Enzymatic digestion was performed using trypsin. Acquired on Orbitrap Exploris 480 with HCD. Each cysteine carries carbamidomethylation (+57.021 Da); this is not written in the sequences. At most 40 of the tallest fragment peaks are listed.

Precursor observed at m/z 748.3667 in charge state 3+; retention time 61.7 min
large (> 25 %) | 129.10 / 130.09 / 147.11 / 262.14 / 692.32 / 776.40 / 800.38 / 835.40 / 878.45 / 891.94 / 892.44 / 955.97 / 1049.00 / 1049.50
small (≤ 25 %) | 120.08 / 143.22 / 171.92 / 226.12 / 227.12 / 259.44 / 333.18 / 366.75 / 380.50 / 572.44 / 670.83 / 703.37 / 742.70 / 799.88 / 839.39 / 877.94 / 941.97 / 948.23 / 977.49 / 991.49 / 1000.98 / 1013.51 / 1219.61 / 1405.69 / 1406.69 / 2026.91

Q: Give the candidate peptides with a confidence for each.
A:
1) SRWFDFPFTREEALQADK [confident, 99%]

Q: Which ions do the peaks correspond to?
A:
147.11 y1
262.14 y2
333.18 y3
776.40 y13²⁺
692.32 b5
839.39 b6
670.83 b10²⁺
799.88 b12²⁺
835.40 b13²⁺
891.94 b14²⁺
955.97 b15²⁺
991.49 b16²⁺
1049.00 b17²⁺
129.10 y1-H2O
130.09 y1-NH3
227.12 b2-NH3
742.70 parent-NH3³⁺
120.08 imm(F)
800.38 b12²⁺ M+1
892.44 b14²⁺ M+1
1049.50 b17²⁺ M+1